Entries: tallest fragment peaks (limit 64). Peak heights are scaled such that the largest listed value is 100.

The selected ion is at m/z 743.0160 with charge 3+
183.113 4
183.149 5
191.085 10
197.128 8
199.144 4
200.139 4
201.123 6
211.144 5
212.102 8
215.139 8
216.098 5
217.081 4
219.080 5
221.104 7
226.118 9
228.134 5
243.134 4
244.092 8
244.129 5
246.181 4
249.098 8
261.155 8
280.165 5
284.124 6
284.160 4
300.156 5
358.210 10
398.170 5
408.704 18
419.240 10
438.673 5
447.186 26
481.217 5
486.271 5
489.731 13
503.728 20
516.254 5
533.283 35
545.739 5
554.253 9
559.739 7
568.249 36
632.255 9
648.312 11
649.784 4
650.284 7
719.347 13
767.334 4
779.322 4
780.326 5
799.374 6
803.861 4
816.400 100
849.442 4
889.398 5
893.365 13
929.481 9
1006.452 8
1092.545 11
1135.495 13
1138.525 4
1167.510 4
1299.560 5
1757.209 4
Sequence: NENHHFNLEYLPADNPFR
Estimated confidence: firm
Molecular formula: C100H139N29O30 | Explained intensity: 69% | Protein match: Trigger factor (tig, Q8KB57) | Location: 182-199 | Residues whose order the peaks leave open: N1-E2, N3-H5, P16-R18
Peak identities:
183.113 4 unknown
183.149 5 int LP-CO
191.085 10 unknown
197.128 8 unknown
199.144 4 unknown
200.139 4 int NL-CO
201.123 6 unknown
211.144 5 int LP
212.102 8 int NP
215.139 8 int LE-CO
216.098 5 a2
217.081 4 unknown
219.080 5 unknown
221.104 7 unknown
226.118 9 unknown
228.134 5 int NL
243.134 4 int LE
244.092 8 b2
244.129 5 unknown
246.181 4 unknown
249.098 8 unknown
261.155 8 unknown
280.165 5 unknown
284.124 6 int PAD
284.160 4 unknown
300.156 5 unknown
358.210 10 unknown
398.170 5 int PADN
408.704 18 y7++
419.240 10 y3
438.673 5 b7-NH3++
447.186 26 b7++
481.217 5 unknown
486.271 5 unknown
489.731 13 unknown
503.728 20 b8++
516.254 5 y4-NH3
533.283 35 y4
545.739 5 unknown
554.253 9 unknown
559.739 7 b9-NH3++
568.249 36 b9++
632.255 9 b5
648.312 11 y5
649.784 4 b10++
650.284 7 unknown
719.347 13 y6
767.334 4 unknown
779.322 4 b6
780.326 5 unknown
799.374 6 y7-NH3
803.861 4 unknown
816.400 100 y7
849.442 4 unknown
889.398 5 unknown
893.365 13 b7
929.481 9 y8
1006.452 8 b8
1092.545 11 y9
1135.495 13 b9
1138.525 4 unknown
1167.510 4 unknown
1299.560 5 unknown
1757.209 4 unknown

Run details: The material is from Chlorobaculum tepidum TLS. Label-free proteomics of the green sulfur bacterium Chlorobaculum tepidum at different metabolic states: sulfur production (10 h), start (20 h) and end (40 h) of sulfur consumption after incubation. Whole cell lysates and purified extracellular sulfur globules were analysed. Proteins were subjected to digestion with trypsin. Fragmentation used: HCD.